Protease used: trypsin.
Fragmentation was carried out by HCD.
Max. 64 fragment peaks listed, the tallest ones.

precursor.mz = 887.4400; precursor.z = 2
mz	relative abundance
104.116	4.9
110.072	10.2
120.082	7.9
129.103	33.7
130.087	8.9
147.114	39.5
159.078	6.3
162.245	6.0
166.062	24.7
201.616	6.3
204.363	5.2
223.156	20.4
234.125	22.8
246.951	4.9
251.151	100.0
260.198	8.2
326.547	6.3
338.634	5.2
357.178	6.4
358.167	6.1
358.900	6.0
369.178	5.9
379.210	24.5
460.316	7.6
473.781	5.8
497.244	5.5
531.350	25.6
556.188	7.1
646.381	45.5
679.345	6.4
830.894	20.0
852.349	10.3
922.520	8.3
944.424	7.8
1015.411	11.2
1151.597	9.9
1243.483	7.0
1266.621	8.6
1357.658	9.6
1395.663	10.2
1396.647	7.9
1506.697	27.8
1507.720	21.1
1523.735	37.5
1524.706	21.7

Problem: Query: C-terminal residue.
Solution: Lysine, written K.

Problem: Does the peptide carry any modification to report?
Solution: The answer is yes: deamidation on N10.

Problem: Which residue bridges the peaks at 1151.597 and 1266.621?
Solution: Gap 115.024: aspartate (D), residue mass 115.027.

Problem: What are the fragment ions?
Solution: 110.072 is H immonium, 129.103 is y1-H2O, 130.087 is y1-NH3, 147.114 is y1, 159.078 is internal AS, 223.156 is a2, 251.151 is b2, 260.198 is y2, 379.210 is b3, 460.316 is y4, 531.350 is y5, 646.381 is y6, 830.894 is y14 2+, 852.349 is b7, 922.520 is y8, 1015.411 is b8, 1151.597 is y10, 1266.621 is y11, 1395.663 is y12, 1506.697 is y13-NH3, 1523.735 is y13

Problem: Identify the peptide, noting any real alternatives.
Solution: LHQEDNDYIN(+0.98)ASLIK
Probability: 0.99